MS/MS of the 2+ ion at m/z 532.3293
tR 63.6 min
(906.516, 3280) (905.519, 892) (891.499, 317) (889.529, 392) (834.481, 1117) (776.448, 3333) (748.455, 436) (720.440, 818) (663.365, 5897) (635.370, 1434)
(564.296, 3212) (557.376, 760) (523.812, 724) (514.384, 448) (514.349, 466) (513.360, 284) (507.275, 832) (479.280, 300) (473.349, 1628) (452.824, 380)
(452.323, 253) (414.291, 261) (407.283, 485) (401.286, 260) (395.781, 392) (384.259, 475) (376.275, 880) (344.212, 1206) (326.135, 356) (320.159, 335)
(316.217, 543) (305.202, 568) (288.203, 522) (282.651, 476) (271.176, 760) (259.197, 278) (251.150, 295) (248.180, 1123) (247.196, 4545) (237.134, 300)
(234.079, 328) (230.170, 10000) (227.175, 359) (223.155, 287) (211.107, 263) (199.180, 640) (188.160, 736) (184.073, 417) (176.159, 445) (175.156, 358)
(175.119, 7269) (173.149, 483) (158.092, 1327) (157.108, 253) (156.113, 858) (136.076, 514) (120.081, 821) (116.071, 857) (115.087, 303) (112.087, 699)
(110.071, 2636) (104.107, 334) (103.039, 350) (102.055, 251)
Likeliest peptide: (tmt)-NYGVLLR
Posterior probability: 99%
Mods: a TMT 6/10/11-plex tag on the N-terminus | Monoisotopic mass: 1062.6389 Da | Precursor mass error: +4.9 ppm | Matched intensity: 60% | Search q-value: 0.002 | Protein: 60S ribosomal protein L18a (PF3D7_1341200, Q8IDS6) | Precursor neutral mass: 1062.644 Da | Order taken from the database: none
Peaks accounted for: 175.119 is y1 | 288.203 is y2 | 401.286 is y3 | 557.376 is y5 | 720.440 is y6 | 344.212 is b1 | 507.275 is b2 | 564.296 is b3 | 663.365 is b4 | 776.448 is b5 | 889.529 is b6 | 157.108 is y1-18 | 158.092 is y1-17 | 271.176 is y2-17 | 384.259 is y3-17 | 316.217 is a1 | 479.280 is a2 | 635.370 is a4 | 748.455 is a5 | 523.812 is prec-17^2 | 199.180 is int LL-28 | 227.175 is int LL | 320.159 is int YGV | 112.087 is immonium R-17 | 136.076 is immonium Y | 230.170 is intact tag

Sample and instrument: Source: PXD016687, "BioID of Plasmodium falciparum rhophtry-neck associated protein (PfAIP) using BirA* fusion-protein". The sample originates from Plasmodium falciparum. Recorded for this sample: material: schizont-infected erythrocytes; genotype: PfAIP-2xFKBP-GFP with mCherry-FRB-BirA* ligase; extract: streptavidin enrichment of biotinylated proteins; method: TMT labelling, nanoLC-MS/MS Q Exactive Plus, positive DDA; mixed samples: rapalog-treated and untreated. The digesting enzyme was trypsin.